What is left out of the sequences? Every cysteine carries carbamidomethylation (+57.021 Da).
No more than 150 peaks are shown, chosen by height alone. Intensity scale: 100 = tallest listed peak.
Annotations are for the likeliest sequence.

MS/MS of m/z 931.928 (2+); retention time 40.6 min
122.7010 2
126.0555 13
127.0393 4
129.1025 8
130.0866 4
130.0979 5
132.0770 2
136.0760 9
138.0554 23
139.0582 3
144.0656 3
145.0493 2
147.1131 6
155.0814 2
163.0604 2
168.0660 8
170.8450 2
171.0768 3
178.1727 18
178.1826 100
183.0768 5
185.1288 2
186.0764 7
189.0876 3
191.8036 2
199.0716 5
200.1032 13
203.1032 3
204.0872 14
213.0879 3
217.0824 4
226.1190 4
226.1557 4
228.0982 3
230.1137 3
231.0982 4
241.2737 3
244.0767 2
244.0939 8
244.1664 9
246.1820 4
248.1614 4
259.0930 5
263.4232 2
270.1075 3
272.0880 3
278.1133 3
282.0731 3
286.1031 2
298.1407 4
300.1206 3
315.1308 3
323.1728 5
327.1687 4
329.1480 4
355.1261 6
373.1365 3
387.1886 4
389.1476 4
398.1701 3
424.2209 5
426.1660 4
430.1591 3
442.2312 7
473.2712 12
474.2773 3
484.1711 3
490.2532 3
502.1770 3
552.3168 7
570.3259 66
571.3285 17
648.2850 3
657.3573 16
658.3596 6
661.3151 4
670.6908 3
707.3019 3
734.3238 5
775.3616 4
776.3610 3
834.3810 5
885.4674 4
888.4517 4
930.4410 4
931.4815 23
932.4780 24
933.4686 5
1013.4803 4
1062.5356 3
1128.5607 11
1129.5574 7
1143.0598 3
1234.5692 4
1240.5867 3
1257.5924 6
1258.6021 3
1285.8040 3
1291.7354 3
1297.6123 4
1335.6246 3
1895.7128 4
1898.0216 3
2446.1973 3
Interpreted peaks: [(147.1131, "y1 +K"), (248.1614, "y2 +T"), (473.2712, "y4 +PQ"), (570.3259, "y5 +P"), (657.3573, "y6 +S"), (885.4674, "y8 +EV"), (1128.5607, "y11 +GGE"), (1257.5924, "y12 +E"), (200.1032, "b2 +AQ"), (329.1480, "b3 +E"), (129.1025, "y1-H2O"), (130.0866, "y1-NH3"), (552.3168, "y5-H2O"), (1240.5867, "y12-NH3"), (183.0768, "b2-NH3"), (426.1660, "b4-NH3"), (244.0939, "EGG internal"), (323.1728, "PPQ internal"), (327.1687, "PQT internal"), (373.1365, "EGGE internal"), (424.2209, "PPQT internal"), (136.0760, "imm(Y)"), (474.2773, "y4 iso1"), (571.3285, "y5 iso1"), (658.3596, "y6 iso1"), (1129.5574, "y11 iso1"), (1258.6021, "y12 iso1")]
Top hit: AQENYEGGEEVSPPQTK
Reliability: 0.99
Modified residues: none
Formula: C78H119N21O32
Calculated mass: 1861.8330 Da
Matched intensity: 34%
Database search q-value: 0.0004
Measured neutral mass: 1861.841 Da
Residues the ladder does not order: A1-Q2, N4-Y5, G7-E9, E10-V11, P14-Q15

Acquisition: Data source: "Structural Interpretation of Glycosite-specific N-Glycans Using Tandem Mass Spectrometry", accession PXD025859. Conditions of this sample: organism: Mus musculus; material: brain; treatment: fucosidase. Digest: trypsin. Fragmentation was carried out by HCD, with Orbitrap Fusion Lumos as the instrument.